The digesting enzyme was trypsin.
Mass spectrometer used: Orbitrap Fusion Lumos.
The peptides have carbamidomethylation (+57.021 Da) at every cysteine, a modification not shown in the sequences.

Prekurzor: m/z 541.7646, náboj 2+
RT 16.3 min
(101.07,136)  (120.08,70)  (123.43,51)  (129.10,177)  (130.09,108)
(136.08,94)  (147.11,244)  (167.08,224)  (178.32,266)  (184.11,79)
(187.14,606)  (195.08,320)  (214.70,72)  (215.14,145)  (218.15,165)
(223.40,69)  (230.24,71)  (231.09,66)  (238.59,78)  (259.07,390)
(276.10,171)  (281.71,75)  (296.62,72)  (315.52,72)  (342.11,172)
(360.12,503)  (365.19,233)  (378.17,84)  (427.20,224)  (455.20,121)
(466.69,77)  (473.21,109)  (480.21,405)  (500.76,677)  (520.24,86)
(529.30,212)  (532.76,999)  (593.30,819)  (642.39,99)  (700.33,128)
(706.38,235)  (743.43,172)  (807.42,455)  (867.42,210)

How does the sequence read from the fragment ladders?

The precursor has m/z 541.7646 and charge 2+, which gives a neutral mass of 1081.515 Da.

y-ion series, C-terminus onward, starting at 19.018 (water plus a proton):
y1 147.11: +128.09 = K
y2 218.15: +71.04 = A
y3 365.19: +147.04 = M(+15.99)
y4 480.21: +115.02 = D
y5 593.30: +113.09 = L/I
y6 706.38: +113.08 = L/I
y7 807.42: +101.04 = T
From the last y ion up to MH+: 275.10 = maybe M(+15.99) + Q; order not shown

That gives [275.10]TLLDM(+15.99)AK; these steps do not settle the rest. I and L are not distinguished.

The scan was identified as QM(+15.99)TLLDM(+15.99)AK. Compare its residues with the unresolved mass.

QM(+15.99) weighs 275.094, for the gap of 275.10.
Whole peptide: calculated 1081.515 Da, measured 1081.515.

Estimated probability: 99%
Assignments:
101.07  a1
129.10  y1-H2O
130.09  y1-NH3
147.11  y1
187.14  internal-TL-CO
215.14  internal-TL
218.15  y2
259.07  b2-NH3
276.10  b2
360.12  b3-NH3
365.19  y3
473.21  b4-NH3
480.21  y4
529.30  y5-CH4SO
532.76  parent-H2O^2+
593.30  y5
700.33  b6-H2O
706.38  y6
743.43  y7-CH4SO
807.42  y7